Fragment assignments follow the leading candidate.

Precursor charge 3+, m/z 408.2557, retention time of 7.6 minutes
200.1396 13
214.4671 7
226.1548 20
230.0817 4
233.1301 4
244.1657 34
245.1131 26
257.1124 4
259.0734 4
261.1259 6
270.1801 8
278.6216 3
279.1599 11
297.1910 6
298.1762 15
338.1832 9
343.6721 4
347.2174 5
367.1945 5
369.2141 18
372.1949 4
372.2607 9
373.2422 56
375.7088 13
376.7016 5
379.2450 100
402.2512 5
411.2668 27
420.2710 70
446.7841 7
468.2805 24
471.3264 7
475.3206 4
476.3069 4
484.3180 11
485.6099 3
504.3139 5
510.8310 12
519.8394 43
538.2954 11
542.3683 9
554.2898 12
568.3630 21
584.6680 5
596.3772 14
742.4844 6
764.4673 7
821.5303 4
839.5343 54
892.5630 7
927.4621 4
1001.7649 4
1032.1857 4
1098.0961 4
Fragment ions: 226.1548 = y2-H2O; 244.1657 = y2; 297.1910 = internal-PAK; 367.1945 = b4-NH3; 369.2141 = internal-PK(lac)A; 372.2607 = y3; 379.2450 = y10+++; 402.2512 = parent-H2O+++; 420.2710 = y7++; 468.2805 = internal-PK(lac)AV; 471.3264 = y4; 484.3180 = y8++; 519.8394 = y9++; 542.3683 = y5; 568.3630 = y10++; 596.3772 = internal-PK(lac)AVK; 742.4844 = y6; 839.5343 = y7
Peptide: SPAKPK(lac)AVKPK
How sure: 75%
Neutral mass: 1221.745 Da

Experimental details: The sample under study is from Homo sapiens. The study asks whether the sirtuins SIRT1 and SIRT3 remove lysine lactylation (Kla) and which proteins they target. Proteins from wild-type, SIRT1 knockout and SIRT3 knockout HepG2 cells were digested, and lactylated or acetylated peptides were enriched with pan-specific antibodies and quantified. Sample details: strain: HepG2; material: cells; health: hepatoblastoma; genotype: SIRT1 knockout; extract: lysine lactylation peptide enrichment (pan anti-Kla). Enzymatic digestion was performed using trypsin. Spectra from Q Exactive HF, fragmentation method HCD.